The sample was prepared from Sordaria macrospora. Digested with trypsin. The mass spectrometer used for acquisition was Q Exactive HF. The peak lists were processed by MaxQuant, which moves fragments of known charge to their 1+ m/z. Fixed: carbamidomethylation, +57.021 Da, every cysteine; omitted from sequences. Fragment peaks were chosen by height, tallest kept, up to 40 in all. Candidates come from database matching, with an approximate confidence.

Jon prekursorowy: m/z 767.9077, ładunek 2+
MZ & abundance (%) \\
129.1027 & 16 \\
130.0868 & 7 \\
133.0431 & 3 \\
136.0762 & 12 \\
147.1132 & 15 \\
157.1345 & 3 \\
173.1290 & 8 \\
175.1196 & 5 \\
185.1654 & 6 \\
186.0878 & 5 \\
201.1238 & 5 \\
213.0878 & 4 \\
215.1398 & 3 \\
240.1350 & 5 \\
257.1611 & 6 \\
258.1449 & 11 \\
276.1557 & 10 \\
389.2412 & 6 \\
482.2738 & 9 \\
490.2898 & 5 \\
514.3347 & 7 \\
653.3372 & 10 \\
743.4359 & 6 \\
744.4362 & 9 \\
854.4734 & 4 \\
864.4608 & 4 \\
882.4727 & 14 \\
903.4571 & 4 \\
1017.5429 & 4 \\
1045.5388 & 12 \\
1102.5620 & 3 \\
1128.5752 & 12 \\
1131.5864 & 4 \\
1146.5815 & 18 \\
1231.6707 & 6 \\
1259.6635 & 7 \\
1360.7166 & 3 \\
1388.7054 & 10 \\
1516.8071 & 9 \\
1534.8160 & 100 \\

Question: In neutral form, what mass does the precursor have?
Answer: That works out to 1533.801 Da: (m/z − 1.00728) × 2.

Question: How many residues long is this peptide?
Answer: 13 residues in total.

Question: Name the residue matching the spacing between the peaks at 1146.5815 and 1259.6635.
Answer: Subtraction gives 113.0820, which matches the residue mass of leucine or isoleucine (L/I) (113.0841).

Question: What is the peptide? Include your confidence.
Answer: RLPDEGTIYTLEK, almost certain, 99%

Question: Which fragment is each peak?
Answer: 1534.8160 -> parent, 1146.5815 -> b10, 129.1027 -> y1-H2O, 147.1132 -> y1, 882.4727 -> b8, 136.0762 -> Y immonium, 1128.5752 -> b10-H2O, 1045.5388 -> b9, 258.1449 -> y2-H2O, 276.1557 -> y2, 1388.7054 -> b12, 482.2738 -> b4, 1259.6635 -> b11, 130.0868 -> y1-NH3, 1231.6707 -> a11, 389.2412 -> y3, 490.2898 -> y4, 864.4608 -> b8-H2O, 854.4734 -> a8, 1017.5429 -> a9, 1360.7166 -> y12-H2O

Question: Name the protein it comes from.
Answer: Protein phosphatase PP2A regulatory subunit A (SMACR_01919, A0A8S8ZHQ9), residues 552 to 564.

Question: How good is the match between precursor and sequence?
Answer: The error is -2.0 ppm relative to the theoretical m/z of 767.9092.